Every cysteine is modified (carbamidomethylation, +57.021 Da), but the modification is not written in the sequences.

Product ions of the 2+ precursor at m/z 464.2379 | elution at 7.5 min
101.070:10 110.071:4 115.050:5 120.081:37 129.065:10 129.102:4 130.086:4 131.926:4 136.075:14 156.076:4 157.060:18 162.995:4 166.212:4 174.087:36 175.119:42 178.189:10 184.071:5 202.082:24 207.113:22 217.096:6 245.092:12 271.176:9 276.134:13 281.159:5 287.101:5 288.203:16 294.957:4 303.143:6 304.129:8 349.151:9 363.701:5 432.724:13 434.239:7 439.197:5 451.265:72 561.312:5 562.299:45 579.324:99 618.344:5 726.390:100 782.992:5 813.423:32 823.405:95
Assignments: 175.12 [y(1) +R] | 288.20 [y(2) +L] | 451.27 [y(3) +Y] | 579.32 [y(4) +Q] | 726.39 [y(5) +F] | 363.70 [y(5)^2] | 813.42 [y(6) +S] | 202.08 [b(2) +NS] | 349.15 [b(3) +F] | 271.18 [y(2)-NH3] | 434.24 [y(3)-NH3] | 561.31 [y(4)-H2O] | 562.30 [y(4)-NH3] | 184.07 [b(2)-H2O] | 174.09 [a(2)] | 276.13 [internal FQ] | 439.20 [internal FQY] | 101.07 [imm. Q] | 120.08 [imm. F] | 136.08 [imm. Y]
Interpretation: NSFQYLR (near certain, 99%)
PTMs: none | Measured neutral mass: 926.461 Da | Order not shown by the fragments: none

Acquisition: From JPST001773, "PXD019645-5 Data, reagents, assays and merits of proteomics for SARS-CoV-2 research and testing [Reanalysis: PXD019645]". Proteins were subjected to digestion with trypsin. Data acquired on Orbitrap Fusion Lumos.